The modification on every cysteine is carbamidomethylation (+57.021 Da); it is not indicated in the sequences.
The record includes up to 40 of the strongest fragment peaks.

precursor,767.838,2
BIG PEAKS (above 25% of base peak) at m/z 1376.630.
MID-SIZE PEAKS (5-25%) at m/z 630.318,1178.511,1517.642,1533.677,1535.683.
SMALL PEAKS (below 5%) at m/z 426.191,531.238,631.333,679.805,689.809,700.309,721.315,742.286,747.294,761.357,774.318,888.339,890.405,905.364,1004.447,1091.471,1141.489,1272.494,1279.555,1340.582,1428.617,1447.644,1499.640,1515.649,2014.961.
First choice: SAPTSSNEMPEWAK
Confidence: confident
Close rivals: none in contention
Mods: none
Bond coverage: 8 of 13
Source protein: EDC4-like protein pdc1 beta-propeller domain-containing protein (PDIGIT_LOCUS6962, A0A9W4UDB8)
Protein's organism: Periconia digitata
Neutral mass: 1533.661 Da
Stretches of unproven order: A2-P3, P10-K14
Identified fragments: 426.191 b5-H2O, 531.238 b6, 630.318 y5, 679.805 y12-H2O²⁺, 761.357 y6, 774.318 b8, 888.339 b9-NH3, 890.405 y7, 905.364 b9, 1004.447 y8, 1091.471 y9, 1178.511 y10, 1279.555 y11, 1447.644 y13

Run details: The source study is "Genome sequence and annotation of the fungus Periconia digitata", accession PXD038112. Species: Periconia digitata. Experimental condition: strain: Y3 (CNCM I-4278); material: mycelium. Cleaved with trypsin. Tandem mass spectra were obtained on timsTOF Pro.